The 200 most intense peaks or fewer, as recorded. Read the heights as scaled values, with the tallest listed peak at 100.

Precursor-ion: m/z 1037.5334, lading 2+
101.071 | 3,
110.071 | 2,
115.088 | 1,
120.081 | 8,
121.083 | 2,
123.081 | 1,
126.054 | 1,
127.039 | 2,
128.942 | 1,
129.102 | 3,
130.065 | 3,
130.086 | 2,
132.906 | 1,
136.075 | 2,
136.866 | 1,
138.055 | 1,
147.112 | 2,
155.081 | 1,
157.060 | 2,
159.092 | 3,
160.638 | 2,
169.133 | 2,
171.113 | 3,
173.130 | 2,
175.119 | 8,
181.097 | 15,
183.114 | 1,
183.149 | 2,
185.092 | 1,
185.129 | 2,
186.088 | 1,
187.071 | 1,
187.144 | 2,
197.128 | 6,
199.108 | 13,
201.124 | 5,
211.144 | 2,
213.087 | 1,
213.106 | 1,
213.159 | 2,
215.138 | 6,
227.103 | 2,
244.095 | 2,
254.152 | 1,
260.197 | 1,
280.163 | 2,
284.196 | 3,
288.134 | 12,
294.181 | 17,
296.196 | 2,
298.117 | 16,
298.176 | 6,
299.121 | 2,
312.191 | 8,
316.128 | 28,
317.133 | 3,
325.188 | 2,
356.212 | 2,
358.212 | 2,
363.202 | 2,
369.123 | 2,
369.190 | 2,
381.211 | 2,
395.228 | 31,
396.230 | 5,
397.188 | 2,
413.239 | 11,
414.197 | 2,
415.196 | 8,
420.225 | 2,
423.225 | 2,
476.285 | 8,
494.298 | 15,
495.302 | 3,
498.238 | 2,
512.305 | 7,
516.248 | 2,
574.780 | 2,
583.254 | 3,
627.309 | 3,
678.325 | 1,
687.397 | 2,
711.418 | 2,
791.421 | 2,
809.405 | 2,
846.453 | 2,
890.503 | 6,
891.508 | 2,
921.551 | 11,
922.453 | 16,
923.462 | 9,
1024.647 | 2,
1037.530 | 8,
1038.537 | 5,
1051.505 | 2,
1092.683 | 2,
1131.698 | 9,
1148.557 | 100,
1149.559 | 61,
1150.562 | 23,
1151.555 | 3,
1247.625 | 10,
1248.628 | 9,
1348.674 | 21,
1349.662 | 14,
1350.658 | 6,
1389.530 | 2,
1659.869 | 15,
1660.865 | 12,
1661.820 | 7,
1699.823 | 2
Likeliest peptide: EWVPTITVPEPFQMMIR (near certain, 98%)
Modifications: none
Molecular formula: C96H148N22O25S2
Monoisotopic mass: 2073.0427 Da
Mass error: +4.6 ppm
Intensity explained: 69%
From protein: Protein FAM161A (FAM161A, Q3B820)
Protein positions: 231-247
Stretches of unproven order: E1-W2, P4-I6, P11-I16
What each peak is:
- 101.07: immonium Q
- 120.08: immonium F
- 121.08: immonium F M+1
- 159.09: immonium W
- 169.13: VP-CO internal
- 171.11: PT-CO internal
- 173.13: TV-CO internal
- 175.12: y1
- 181.10: PT-H2O internal
- 183.11: TV-H2O internal
- 187.14: TI-CO internal
- 197.13: VP internal
- 199.11: PT internal
- 201.12: TV internal
- 215.14: TI internal
- 227.10: PE internal
- 280.16: VPT-H2O internal
- 288.13: a2
- 294.18: PTI-H2O internal
- 298.12: b2-H2O
- 298.18: VPT internal
- 299.12: b2-H2O M+1
- 312.19: PTI internal
- 316.13: b2
- 317.13: b2 M+1
- 397.19: b3-H2O
- 413.24: PTIT internal
- 415.20: b3
- 423.23: VPEP internal
- 512.31: PTITV internal
- 574.78: y9++
- 922.45: y7
- 923.46: y7 M+1
- 1037.53: parent++
- 1051.51: y8
- 1148.56: y9
- 1149.56: y9 M+1
- 1150.56: y9 M+2
- 1151.56: y9 M+3
- 1247.63: y10
- 1248.63: y10 M+1
- 1348.67: y11
- 1659.87: y14
- 1660.87: y14 M+1

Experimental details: Taxonomy: Homo sapiens. Experimental condition: material: ejaculated spermatozoa. The sample was digested using trypsin. The peptide ions were fragmented by HCD.